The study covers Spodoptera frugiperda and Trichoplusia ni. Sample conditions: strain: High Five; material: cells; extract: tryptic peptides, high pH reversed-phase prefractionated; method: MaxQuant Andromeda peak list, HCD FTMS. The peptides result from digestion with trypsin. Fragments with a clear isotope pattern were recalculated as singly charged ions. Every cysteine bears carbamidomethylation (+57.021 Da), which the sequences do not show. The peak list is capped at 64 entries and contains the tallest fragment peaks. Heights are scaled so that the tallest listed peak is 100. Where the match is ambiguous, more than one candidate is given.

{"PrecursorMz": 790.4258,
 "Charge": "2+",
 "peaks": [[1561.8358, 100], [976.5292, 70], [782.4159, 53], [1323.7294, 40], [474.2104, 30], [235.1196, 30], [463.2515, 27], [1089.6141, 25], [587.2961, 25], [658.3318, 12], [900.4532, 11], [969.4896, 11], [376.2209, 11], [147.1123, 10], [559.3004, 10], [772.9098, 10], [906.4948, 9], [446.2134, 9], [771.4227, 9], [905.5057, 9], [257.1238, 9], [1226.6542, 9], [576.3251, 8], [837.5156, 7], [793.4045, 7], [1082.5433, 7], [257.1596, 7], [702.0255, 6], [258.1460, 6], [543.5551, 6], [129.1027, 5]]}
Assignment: QGAPHIALESISTQK (near certain)
Modified residues: none
Formula: C68H114N20O23
Precursor error: +0.3 ppm
Intensity explained: 62%
From protein: Pentatricopeptide repeat-containing protein 2, mitochondrial-like (LOC113504744, A0A7E5WRQ0)
Residues: 240-254
Taxon: Trichoplusia ni
Measured neutral mass: 1578.837 Da
Interpreted peaks: 147.1123 y1, 376.2209 y3, 463.2515 y4, 576.3251 y5, 905.5057 y8, 976.5292 y9, 1089.6141 y10, 1226.6542 y11, 1323.7294 y12, 257.1238 b3, 559.3004 b11²⁺, 129.1027 y1-H2O, 257.1596 y2-H2O, 258.1460 y2-NH3, 474.2104 b5-NH3, 587.2961 b6-NH3, 658.3318 b7-NH3, 771.4227 b8-NH3, 900.4532 b9-NH3, 235.1196 internal PH